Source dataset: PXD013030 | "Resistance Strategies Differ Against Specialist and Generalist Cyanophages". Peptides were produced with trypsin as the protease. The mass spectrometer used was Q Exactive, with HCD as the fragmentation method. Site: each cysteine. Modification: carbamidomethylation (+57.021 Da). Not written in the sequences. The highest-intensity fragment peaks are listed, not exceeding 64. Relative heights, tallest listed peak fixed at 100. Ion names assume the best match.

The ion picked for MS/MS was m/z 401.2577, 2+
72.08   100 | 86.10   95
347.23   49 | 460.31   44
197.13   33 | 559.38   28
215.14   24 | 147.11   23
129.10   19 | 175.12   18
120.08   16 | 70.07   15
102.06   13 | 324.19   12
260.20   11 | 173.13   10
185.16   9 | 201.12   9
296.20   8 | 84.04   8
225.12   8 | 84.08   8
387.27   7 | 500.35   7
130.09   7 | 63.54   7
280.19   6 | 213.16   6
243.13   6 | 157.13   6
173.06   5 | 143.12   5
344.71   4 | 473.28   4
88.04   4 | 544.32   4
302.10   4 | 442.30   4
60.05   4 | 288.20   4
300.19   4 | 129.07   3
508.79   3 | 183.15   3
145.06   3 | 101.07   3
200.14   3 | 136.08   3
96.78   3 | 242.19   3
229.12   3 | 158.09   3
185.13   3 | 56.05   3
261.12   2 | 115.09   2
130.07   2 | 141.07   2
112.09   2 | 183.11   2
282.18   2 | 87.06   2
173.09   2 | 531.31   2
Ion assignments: 147.11 [y1], 260.20 [y2], 347.23 [y3], 460.31 [y4], 559.38 [y5], 280.19 [y5²⁺], 243.13 [b2], 129.10 [y1-H2O], 130.09 [y1-NH3], 242.19 [y2-H2O], 442.30 [y4-H2O], 225.12 [b2-H2O], 324.19 [b3-H2O], 102.06 [a1], 215.14 [a2], 173.13 [int LS-CO], 183.11 [int LS-H2O], 185.16 [int LV-CO], 201.12 [int LS], 213.16 [int LV], 282.18 [int VLS-H2O], 300.19 [int VLS], 60.05 [S immonium], 72.08 [V immonium], 84.04 [E-H2O immonium], 84.08 [K-NH3 immonium], 86.10 [L/I immonium]
Rank 1: ELVLSLK 98%
Elemental formula: C37H68N8O11; Calculated monoisotopic mass: 800.5008 Da; Precursor mass error: +0.1 ppm; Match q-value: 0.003; Observed mass: 800.501 Da; Cleavage: one end was not made by the enzyme; Residues whose order the peaks leave open: E1-L2